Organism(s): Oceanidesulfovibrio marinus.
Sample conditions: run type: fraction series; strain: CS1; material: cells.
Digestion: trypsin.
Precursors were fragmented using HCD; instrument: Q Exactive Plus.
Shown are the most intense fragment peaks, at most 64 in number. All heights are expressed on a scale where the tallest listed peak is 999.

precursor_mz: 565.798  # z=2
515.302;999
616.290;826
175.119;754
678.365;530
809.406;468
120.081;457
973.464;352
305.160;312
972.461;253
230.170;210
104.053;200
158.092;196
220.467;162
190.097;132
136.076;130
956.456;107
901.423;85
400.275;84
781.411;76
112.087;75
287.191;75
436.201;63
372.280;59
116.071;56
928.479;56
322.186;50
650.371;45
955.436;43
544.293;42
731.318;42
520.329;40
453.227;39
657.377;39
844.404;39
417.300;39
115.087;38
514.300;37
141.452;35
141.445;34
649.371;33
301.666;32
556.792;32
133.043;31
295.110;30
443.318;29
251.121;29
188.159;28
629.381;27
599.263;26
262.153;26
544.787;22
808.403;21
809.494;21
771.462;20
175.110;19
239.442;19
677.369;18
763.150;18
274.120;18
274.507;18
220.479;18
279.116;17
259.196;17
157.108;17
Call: (tmt)-GLDYMFR
Probability: 0.99
PTMs: a TMT 6/10/11-plex tag on the N-terminus
Molecular formula: C49[13C]4H80N11[15N]O13S
Theoretical neutral mass: 1129.5793 Da
Matched intensity: 75%
Cleavages seen: 6 of 6
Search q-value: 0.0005
Organism: Oceanidesulfovibrio marinus
Neutral mass: 1129.581 Da
Marked peaks:
515.302;999 (b3)
616.290;826 (y4)
175.119;754 (y1)
678.365;530 (b4)
809.406;468 (b5)
120.081;457 (Imm-F)
973.464;352 (n/a)
305.160;312 (y2-NH3)
972.461;253 (n/a)
230.170;210 (tag ion)
104.053;200 (Imm-M)
158.092;196 (y1-NH3)
220.467;162 (n/a)
190.097;132 (n/a)
136.076;130 (Imm-Y)
956.456;107 (n/a)
901.423;85 (n/a)
400.275;84 (b2)
781.411;76 (a5)
112.087;75 (Imm-R-NH3)
287.191;75 (b1)
436.201;63 (y3-NH3)
372.280;59 (a2)
116.071;56 (n/a)
928.479;56 (n/a)
322.186;50 (y2)
650.371;45 (a4)
955.436;43 (n/a)
544.293;42 (n/a)
731.318;42 (y5)
520.329;40 (n/a)
453.227;39 (y3)
657.377;39 (n/a)
844.404;39 (y6)
417.300;39 (n/a)
115.087;38 (n/a)
514.300;37 (n/a)
141.452;35 (n/a)
141.445;34 (n/a)
649.371;33 (n/a)
301.666;32 (n/a)
556.792;32 (precursor-H2O 2+)
133.043;31 (n/a)
295.110;30 (internal YM)
443.318;29 (n/a)
251.121;29 (internal MF-CO)
188.159;28 (n/a)
629.381;27 (n/a)
599.263;26 (y4-NH3)
262.153;26 (n/a)
544.787;22 (n/a)
808.403;21 (n/a)
809.494;21 (n/a)
771.462;20 (n/a)
175.110;19 (n/a)
239.442;19 (n/a)
677.369;18 (n/a)
763.150;18 (n/a)
274.120;18 (n/a)
274.507;18 (n/a)
220.479;18 (n/a)
279.116;17 (internal MF)
259.196;17 (a1)
157.108;17 (y1-H2O)
Probable co-eluting peptide: (tmt)-ENAIIC(cam)LESGK(tmt)/3 at m/z 564.65, with y3 520.329, b3 544.293, y4 649.371, b4 657.377